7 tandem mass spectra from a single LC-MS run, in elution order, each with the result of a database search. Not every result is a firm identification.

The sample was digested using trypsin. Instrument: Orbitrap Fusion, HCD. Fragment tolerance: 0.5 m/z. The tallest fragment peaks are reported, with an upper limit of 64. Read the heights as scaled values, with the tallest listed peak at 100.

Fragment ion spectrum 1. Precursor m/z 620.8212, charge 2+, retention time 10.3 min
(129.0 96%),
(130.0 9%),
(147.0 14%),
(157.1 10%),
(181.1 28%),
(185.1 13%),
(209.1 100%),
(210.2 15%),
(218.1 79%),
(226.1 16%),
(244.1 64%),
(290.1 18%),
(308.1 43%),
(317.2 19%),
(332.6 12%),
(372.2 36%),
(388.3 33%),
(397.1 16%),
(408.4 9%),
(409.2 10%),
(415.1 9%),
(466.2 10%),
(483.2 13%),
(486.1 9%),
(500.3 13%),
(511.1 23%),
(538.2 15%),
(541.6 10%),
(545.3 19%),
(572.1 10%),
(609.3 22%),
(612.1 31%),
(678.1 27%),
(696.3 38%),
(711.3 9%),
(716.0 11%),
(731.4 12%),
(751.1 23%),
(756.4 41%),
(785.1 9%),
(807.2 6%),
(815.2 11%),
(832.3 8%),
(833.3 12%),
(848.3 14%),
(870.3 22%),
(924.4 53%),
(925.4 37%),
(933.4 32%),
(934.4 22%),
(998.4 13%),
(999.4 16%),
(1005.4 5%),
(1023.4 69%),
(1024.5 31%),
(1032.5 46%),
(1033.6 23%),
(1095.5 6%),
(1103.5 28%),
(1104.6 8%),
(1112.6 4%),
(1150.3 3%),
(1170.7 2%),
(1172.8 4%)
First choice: HAVTEASPMVKA (99%)
Bond coverage: 10 of 11; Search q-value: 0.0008; Termini: one end was not made by the enzyme
Peak labels:
(129.0 96%) ?,
(130.0 9%) ?,
(147.0 14%) ?,
(157.1 10%) ?,
(181.1 28%) a2,
(185.1 13%) ?,
(209.1 100%) b2,
(210.2 15%) ?,
(218.1 79%) y2,
(226.1 16%) ?,
(244.1 64%) ?,
(290.1 18%) b3-H2O,
(308.1 43%) b3,
(317.2 19%) y3,
(332.6 12%) ?,
(372.2 36%) ?,
(388.3 33%) ?,
(397.1 16%) b8^2,
(408.4 9%) ?,
(409.2 10%) b4,
(415.1 9%) ?,
(466.2 10%) ?,
(483.2 13%) ?,
(486.1 9%) ?,
(500.3 13%) ?,
(511.1 23%) ?,
(538.2 15%) b5,
(541.6 10%) ?,
(545.3 19%) y5,
(572.1 10%) ?,
(609.3 22%) b6,
(612.1 31%) p-H2O^2,
(678.1 27%) ?,
(696.3 38%) b7,
(711.3 9%) ?,
(716.0 11%) ?,
(731.4 12%) ?,
(751.1 23%) ?,
(756.4 41%) ?,
(785.1 9%) ?,
(807.2 6%) ?,
(815.2 11%) ?,
(832.3 8%) y8,
(833.3 12%) ?,
(848.3 14%) ?,
(870.3 22%) ?,
(924.4 53%) b9,
(925.4 37%) b9 M+1,
(933.4 32%) y9,
(934.4 22%) y9 M+1,
(998.4 13%) ?,
(999.4 16%) ?,
(1005.4 5%) b10-H2O,
(1023.4 69%) b10,
(1024.5 31%) b10 M+1,
(1032.5 46%) y10,
(1033.6 23%) y10 M+1,
(1095.5 6%) ?,
(1103.5 28%) y11,
(1104.6 8%) y11 M+1,
(1112.6 4%) ?,
(1150.3 3%) ?,
(1170.7 2%) ?,
(1172.8 4%) ?

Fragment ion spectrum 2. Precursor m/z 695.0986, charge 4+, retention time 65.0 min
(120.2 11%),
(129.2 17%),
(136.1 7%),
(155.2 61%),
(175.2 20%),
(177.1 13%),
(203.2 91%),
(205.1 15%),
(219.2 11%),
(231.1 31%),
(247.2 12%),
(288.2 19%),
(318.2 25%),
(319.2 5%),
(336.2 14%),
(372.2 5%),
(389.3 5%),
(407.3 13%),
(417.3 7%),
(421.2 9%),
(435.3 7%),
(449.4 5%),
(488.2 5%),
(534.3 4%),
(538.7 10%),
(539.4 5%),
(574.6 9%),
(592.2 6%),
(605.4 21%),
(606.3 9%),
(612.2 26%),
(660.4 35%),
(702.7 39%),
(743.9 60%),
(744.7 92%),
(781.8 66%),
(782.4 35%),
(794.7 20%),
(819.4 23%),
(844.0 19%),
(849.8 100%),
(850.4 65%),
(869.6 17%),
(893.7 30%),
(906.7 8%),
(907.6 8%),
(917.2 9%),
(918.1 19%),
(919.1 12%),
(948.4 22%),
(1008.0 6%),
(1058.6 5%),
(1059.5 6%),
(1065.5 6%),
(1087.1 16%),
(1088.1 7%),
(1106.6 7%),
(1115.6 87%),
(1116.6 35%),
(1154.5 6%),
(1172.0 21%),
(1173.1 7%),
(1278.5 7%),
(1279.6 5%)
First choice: VMGFIGGTSDRPAPISDKEVDAIMN(deam)R (95%)
Bond coverage: 13 of 25; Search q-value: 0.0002
Peak labels:
(120.2 11%) imm. F,
(129.2 17%) ?,
(136.1 7%) ?,
(155.2 61%) ?,
(175.2 20%) y1,
(177.1 13%) ?,
(203.2 91%) a2,
(205.1 15%) ?,
(219.2 11%) ?,
(231.1 31%) b2,
(247.2 12%) ?,
(288.2 19%) b3,
(318.2 25%) ?,
(319.2 5%) ?,
(336.2 14%) ?,
(372.2 5%) ?,
(389.3 5%) ?,
(407.3 13%) a4,
(417.3 7%) b4-H2O,
(421.2 9%) y3,
(435.3 7%) b4,
(449.4 5%) ?,
(488.2 5%) ?,
(534.3 4%) y4,
(538.7 10%) y9^2,
(539.4 5%) ?,
(574.6 9%) ?,
(592.2 6%) ?,
(605.4 21%) y5 or b6,
(606.3 9%) ?,
(612.2 26%) ?,
(660.4 35%) ?,
(702.7 39%) ?,
(743.9 60%) ?,
(744.7 92%) ?,
(781.8 66%) y22^3,
(782.4 35%) ?,
(794.7 20%) ?,
(819.4 23%) y7,
(844.0 19%) ?,
(849.8 100%) y24^3,
(850.4 65%) b9,
(869.6 17%) ?,
(893.7 30%) y25^3,
(906.7 8%) b18-H2O^2 or y16^2,
(907.6 8%) ?,
(917.2 9%) ?,
(918.1 19%) ?,
(919.1 12%) ?,
(948.4 22%) y8,
(1008.0 6%) y18^2,
(1058.6 5%) ?,
(1059.5 6%) y9-NH3,
(1065.5 6%) ?,
(1087.1 16%) y20^2 or b21^2,
(1088.1 7%) ?,
(1106.6 7%) y21-H2O^2,
(1115.6 87%) y21^2,
(1116.6 35%) ?,
(1154.5 6%) ?,
(1172.0 21%) y22^2,
(1173.1 7%) ?,
(1278.5 7%) ?,
(1279.6 5%) ?

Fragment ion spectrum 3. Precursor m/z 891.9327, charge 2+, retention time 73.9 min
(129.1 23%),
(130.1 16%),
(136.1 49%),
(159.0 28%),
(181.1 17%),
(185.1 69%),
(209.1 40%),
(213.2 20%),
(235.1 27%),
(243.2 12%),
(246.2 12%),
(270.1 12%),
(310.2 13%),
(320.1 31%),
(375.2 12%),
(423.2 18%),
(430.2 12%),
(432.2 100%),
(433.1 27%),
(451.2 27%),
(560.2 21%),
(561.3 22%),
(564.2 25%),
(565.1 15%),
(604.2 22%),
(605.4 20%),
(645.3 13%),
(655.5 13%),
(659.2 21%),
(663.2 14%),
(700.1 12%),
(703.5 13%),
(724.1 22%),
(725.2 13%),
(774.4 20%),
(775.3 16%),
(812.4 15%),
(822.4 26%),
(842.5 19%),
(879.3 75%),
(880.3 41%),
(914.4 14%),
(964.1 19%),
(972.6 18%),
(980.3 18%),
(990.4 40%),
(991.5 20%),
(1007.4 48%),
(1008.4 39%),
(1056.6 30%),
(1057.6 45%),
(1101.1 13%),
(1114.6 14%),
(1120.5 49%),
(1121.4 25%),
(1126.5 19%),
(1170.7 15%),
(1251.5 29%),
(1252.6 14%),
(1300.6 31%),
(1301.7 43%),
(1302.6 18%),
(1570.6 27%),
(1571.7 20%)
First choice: VIN(deam)GFMIQGGGFEPGMK (95%)
Bond coverage: 9 of 16
Peak labels:
(129.1 23%) ?,
(130.1 16%) ?,
(136.1 49%) ?,
(159.0 28%) ?,
(181.1 17%) ?,
(185.1 69%) a2,
(209.1 40%) ?,
(213.2 20%) b2,
(235.1 27%) ?,
(243.2 12%) ?,
(246.2 12%) ?,
(270.1 12%) ?,
(310.2 13%) b3-H2O,
(320.1 31%) ?,
(375.2 12%) ?,
(423.2 18%) ?,
(430.2 12%) ?,
(432.2 100%) y4,
(433.1 27%) y4 M+1,
(451.2 27%) ?,
(560.2 21%) ?,
(561.3 22%) y5,
(564.2 25%) ?,
(565.1 15%) ?,
(604.2 22%) ?,
(605.4 20%) ?,
(645.3 13%) b6-H2O,
(655.5 13%) ?,
(659.2 21%) ?,
(663.2 14%) b6,
(700.1 12%) ?,
(703.5 13%) ?,
(724.1 22%) ?,
(725.2 13%) ?,
(774.4 20%) ?,
(775.3 16%) ?,
(812.4 15%) ?,
(822.4 26%) y8,
(842.5 19%) y16^2,
(879.3 75%) y9,
(880.3 41%) y9 M+1,
(914.4 14%) ?,
(964.1 19%) ?,
(972.6 18%) ?,
(980.3 18%) ?,
(990.4 40%) y10-NH3 or a10,
(991.5 20%) ?,
(1007.4 48%) y10,
(1008.4 39%) y10 M+1,
(1056.6 30%) ?,
(1057.6 45%) ?,
(1101.1 13%) ?,
(1114.6 14%) ?,
(1120.5 49%) y11,
(1121.4 25%) y11 M+1,
(1126.5 19%) ?,
(1170.7 15%) ?,
(1251.5 29%) y12,
(1252.6 14%) y12 M+1,
(1300.6 31%) ?,
(1301.7 43%) ?,
(1302.6 18%) ?,
(1570.6 27%) y15,
(1571.7 20%) y15 M+1

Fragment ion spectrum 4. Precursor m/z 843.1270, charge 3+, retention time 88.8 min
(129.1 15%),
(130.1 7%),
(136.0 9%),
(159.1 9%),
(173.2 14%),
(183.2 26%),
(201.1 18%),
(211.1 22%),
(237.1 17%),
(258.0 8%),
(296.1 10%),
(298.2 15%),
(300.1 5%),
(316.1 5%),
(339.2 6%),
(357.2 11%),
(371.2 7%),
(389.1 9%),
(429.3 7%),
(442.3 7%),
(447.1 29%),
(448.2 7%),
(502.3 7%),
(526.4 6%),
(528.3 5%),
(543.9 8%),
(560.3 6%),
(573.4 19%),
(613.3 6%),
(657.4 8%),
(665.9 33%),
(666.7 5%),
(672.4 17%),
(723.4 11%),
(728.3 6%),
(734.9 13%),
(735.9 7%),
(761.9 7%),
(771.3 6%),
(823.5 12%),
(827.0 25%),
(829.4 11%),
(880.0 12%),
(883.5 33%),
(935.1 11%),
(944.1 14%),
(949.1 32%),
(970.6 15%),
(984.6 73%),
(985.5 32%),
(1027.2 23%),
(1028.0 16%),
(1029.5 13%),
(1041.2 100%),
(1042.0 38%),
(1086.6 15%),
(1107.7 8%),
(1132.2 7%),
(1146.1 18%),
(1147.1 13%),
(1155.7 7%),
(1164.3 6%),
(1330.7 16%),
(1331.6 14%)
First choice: ISLGVK(carb)QLAEDPFNNWVALNKK (90%)
Bond coverage: 13 of 21; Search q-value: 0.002
Peak labels:
(129.1 15%) ?,
(130.1 7%) ?,
(136.0 9%) ?,
(159.1 9%) imm. W,
(173.2 14%) a2,
(183.2 26%) b2-H2O,
(201.1 18%) b2,
(211.1 22%) ?,
(237.1 17%) ?,
(258.0 8%) ?,
(296.1 10%) b3-H2O,
(298.2 15%) ?,
(300.1 5%) ?,
(316.1 5%) ?,
(339.2 6%) ?,
(357.2 11%) ?,
(371.2 7%) ?,
(389.1 9%) y3,
(429.3 7%) ?,
(442.3 7%) ?,
(447.1 29%) ?,
(448.2 7%) ?,
(502.3 7%) y4,
(526.4 6%) ?,
(528.3 5%) ?,
(543.9 8%) ?,
(560.3 6%) ?,
(573.4 19%) y5,
(613.3 6%) a6,
(657.4 8%) ?,
(665.9 33%) y11^2,
(666.7 5%) ?,
(672.4 17%) y6,
(723.4 11%) y12^2,
(728.3 6%) ?,
(734.9 13%) ?,
(735.9 7%) ?,
(761.9 7%) ?,
(771.3 6%) ?,
(823.5 12%) y14^2,
(827.0 25%) ?,
(829.4 11%) ?,
(880.0 12%) y15^2,
(883.5 33%) ?,
(935.1 11%) y16-H2O^2,
(944.1 14%) y16^2,
(949.1 32%) ?,
(970.6 15%) ?,
(984.6 73%) ?,
(985.5 32%) ?,
(1027.2 23%) ?,
(1028.0 16%) ?,
(1029.5 13%) y17^2,
(1041.2 100%) ?,
(1042.0 38%) ?,
(1086.6 15%) y9,
(1107.7 8%) y19^2,
(1132.2 7%) ?,
(1146.1 18%) ?,
(1147.1 13%) ?,
(1155.7 7%) ?,
(1164.3 6%) y20^2,
(1330.7 16%) y11,
(1331.6 14%) y11 M+1

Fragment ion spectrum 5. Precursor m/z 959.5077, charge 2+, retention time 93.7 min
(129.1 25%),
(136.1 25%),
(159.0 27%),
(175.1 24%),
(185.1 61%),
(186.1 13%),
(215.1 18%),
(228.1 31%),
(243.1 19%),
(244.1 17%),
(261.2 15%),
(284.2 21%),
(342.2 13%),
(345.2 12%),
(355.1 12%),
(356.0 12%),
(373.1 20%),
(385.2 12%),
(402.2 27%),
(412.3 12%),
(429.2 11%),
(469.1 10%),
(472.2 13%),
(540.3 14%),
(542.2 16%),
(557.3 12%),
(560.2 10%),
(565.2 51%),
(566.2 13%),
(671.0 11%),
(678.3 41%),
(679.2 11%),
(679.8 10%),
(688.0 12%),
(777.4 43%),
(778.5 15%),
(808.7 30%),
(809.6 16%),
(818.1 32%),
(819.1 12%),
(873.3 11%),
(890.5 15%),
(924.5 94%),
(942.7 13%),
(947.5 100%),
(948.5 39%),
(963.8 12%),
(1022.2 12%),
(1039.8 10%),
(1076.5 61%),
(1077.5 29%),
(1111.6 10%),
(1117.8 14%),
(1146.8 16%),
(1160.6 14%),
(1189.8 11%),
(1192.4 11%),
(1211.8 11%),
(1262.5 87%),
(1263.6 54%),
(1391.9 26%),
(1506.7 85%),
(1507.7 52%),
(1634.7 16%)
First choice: LAVQN(deam)EWEGLVIYGAVR (90%)
Bond coverage: 13 of 16
Peak labels:
(129.1 25%) ?,
(136.1 25%) imm. Y,
(159.0 27%) imm. W,
(175.1 24%) y1,
(185.1 61%) b2,
(186.1 13%) ?,
(215.1 18%) ?,
(228.1 31%) ?,
(243.1 19%) ?,
(244.1 17%) ?,
(261.2 15%) ?,
(284.2 21%) b3,
(342.2 13%) ?,
(345.2 12%) y3,
(355.1 12%) ?,
(356.0 12%) ?,
(373.1 20%) ?,
(385.2 12%) y4-NH3,
(402.2 27%) y4,
(412.3 12%) b4,
(429.2 11%) ?,
(469.1 10%) ?,
(472.2 13%) ?,
(540.3 14%) ?,
(542.2 16%) ?,
(557.3 12%) ?,
(560.2 10%) ?,
(565.2 51%) y5,
(566.2 13%) y5 M+1,
(671.0 11%) ?,
(678.3 41%) y6,
(679.2 11%) y6 M+1,
(679.8 10%) ?,
(688.0 12%) ?,
(777.4 43%) y7,
(778.5 15%) y7 M+1,
(808.7 30%) ?,
(809.6 16%) ?,
(818.1 32%) y14^2,
(819.1 12%) ?,
(873.3 11%) ?,
(890.5 15%) y8,
(924.5 94%) ?,
(942.7 13%) ?,
(947.5 100%) y9,
(948.5 39%) y9 M+1,
(963.8 12%) ?,
(1022.2 12%) ?,
(1039.8 10%) ?,
(1076.5 61%) y10,
(1077.5 29%) y10 M+1,
(1111.6 10%) ?,
(1117.8 14%) ?,
(1146.8 16%) ?,
(1160.6 14%) ?,
(1189.8 11%) ?,
(1192.4 11%) ?,
(1211.8 11%) ?,
(1262.5 87%) y11,
(1263.6 54%) y11 M+1,
(1391.9 26%) ?,
(1506.7 85%) y13,
(1507.7 52%) y13 M+1,
(1634.7 16%) y14

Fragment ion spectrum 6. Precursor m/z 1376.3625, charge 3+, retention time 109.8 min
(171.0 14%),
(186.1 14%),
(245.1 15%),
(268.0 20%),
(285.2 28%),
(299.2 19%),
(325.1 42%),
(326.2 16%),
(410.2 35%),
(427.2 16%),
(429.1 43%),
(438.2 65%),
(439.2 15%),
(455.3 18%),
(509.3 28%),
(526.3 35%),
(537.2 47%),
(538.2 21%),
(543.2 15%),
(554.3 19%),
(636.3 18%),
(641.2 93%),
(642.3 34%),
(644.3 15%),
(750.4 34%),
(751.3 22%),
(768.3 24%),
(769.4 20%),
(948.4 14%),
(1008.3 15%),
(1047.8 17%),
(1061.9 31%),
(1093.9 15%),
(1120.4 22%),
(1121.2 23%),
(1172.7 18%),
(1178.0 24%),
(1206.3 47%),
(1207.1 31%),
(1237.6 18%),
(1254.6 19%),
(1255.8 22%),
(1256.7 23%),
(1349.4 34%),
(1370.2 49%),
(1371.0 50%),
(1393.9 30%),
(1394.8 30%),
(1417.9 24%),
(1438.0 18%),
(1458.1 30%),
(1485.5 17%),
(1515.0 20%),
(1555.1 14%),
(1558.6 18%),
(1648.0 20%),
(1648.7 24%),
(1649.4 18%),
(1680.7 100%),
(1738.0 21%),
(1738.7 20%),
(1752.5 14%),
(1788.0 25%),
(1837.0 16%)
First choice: QGVGLVVDPM(ox)SLQ(deam)YLVGGSVDYTEGLEGSRFIVTNPNAK (65%)
Peak labels:
(171.0 14%) ?,
(186.1 14%) b2,
(245.1 15%) ?,
(268.0 20%) b3-NH3,
(285.2 28%) b3,
(299.2 19%) ?,
(325.1 42%) b4-NH3,
(326.2 16%) ?,
(410.2 35%) ?,
(427.2 16%) a5,
(429.1 43%) y4,
(438.2 65%) b5-NH3,
(439.2 15%) b5-NH3 M+1,
(455.3 18%) b5,
(509.3 28%) ?,
(526.3 35%) y5-NH3 or a6,
(537.2 47%) ?,
(538.2 21%) ?,
(543.2 15%) y5,
(554.3 19%) b6,
(636.3 18%) b7-NH3,
(641.2 93%) ?,
(642.3 34%) ?,
(644.3 15%) y6,
(750.4 34%) b8-H2O,
(751.3 22%) b8-H2O M+1,
(768.3 24%) b8,
(769.4 20%) ?,
(948.4 14%) ?,
(1008.3 15%) ?,
(1047.8 17%) ?,
(1061.9 31%) ?,
(1093.9 15%) ?,
(1120.4 22%) ?,
(1121.2 23%) ?,
(1172.7 18%) ?,
(1178.0 24%) y22^2,
(1206.3 47%) y23^2,
(1207.1 31%) ?,
(1237.6 18%) ?,
(1254.6 19%) ?,
(1255.8 22%) y24^2,
(1256.7 23%) ?,
(1349.4 34%) ?,
(1370.2 49%) p-H2O^3,
(1371.0 50%) ?,
(1393.9 30%) y26^2,
(1394.8 30%) ?,
(1417.9 24%) ?,
(1438.0 18%) ?,
(1458.1 30%) y27^2,
(1485.5 17%) ?,
(1515.0 20%) y28^2,
(1555.1 14%) ?,
(1558.6 18%) y29^2,
(1648.0 20%) ?,
(1648.7 24%) ?,
(1649.4 18%) ?,
(1680.7 100%) y31^2,
(1738.0 21%) y32^2,
(1738.7 20%) ?,
(1752.5 14%) ?,
(1788.0 25%) ?,
(1837.0 16%) y34^2

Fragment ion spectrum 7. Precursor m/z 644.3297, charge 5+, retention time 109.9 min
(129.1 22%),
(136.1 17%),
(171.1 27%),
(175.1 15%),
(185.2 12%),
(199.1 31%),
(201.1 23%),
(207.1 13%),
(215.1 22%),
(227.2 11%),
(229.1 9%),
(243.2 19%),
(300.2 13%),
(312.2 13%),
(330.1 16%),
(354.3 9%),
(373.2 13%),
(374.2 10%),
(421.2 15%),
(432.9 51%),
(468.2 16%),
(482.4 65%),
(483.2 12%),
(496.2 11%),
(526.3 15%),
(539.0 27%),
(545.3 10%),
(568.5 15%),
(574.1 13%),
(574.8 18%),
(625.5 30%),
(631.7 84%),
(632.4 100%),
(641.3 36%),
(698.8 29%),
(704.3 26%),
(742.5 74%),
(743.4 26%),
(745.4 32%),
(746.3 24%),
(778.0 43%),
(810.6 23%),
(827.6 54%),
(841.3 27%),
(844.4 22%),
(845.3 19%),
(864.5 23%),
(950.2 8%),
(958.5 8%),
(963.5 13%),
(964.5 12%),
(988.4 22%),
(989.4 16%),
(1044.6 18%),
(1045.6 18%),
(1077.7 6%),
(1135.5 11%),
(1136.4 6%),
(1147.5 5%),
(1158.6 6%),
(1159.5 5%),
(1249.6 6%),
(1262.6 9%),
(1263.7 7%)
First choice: SGLRHAIEVLADVEEISFNFFHSEDVVR isolated at M+2 (99%)
Bond coverage: 16 of 27; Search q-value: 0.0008
Peak labels:
(129.1 22%) ?,
(136.1 17%) ?,
(171.1 27%) ?,
(175.1 15%) y1,
(185.2 12%) ?,
(199.1 31%) ?,
(201.1 23%) ?,
(207.1 13%) ?,
(215.1 22%) ?,
(227.2 11%) ?,
(229.1 9%) ?,
(243.2 19%) ?,
(300.2 13%) ?,
(312.2 13%) ?,
(330.1 16%) ?,
(354.3 9%) ?,
(373.2 13%) y3,
(374.2 10%) ?,
(421.2 15%) y7^2,
(432.9 51%) b8^2,
(468.2 16%) ?,
(482.4 65%) b9^2,
(483.2 12%) ?,
(496.2 11%) ?,
(526.3 15%) ?,
(539.0 27%) b10^2,
(545.3 10%) ?,
(568.5 15%) y9^2,
(574.1 13%) ?,
(574.8 18%) ?,
(625.5 30%) y10^2,
(631.7 84%) b12^2,
(632.4 100%) ?,
(641.3 36%) ?,
(698.8 29%) y11^2,
(704.3 26%) y6,
(742.5 74%) y12^2,
(743.4 26%) ?,
(745.4 32%) ?,
(746.3 24%) ?,
(778.0 43%) ?,
(810.6 23%) b15^2,
(827.6 54%) y21^3,
(841.3 27%) y7,
(844.4 22%) ?,
(845.3 19%) ?,
(864.5 23%) b8,
(950.2 8%) ?,
(958.5 8%) ?,
(963.5 13%) b9,
(964.5 12%) ?,
(988.4 22%) y8,
(989.4 16%) y8 M+1,
(1044.6 18%) ?,
(1045.6 18%) ?,
(1077.7 6%) ?,
(1135.5 11%) y9,
(1136.4 6%) y9 M+1,
(1147.5 5%) b11,
(1158.6 6%) ?,
(1159.5 5%) ?,
(1249.6 6%) y10,
(1262.6 9%) b12,
(1263.7 7%) b12 M+1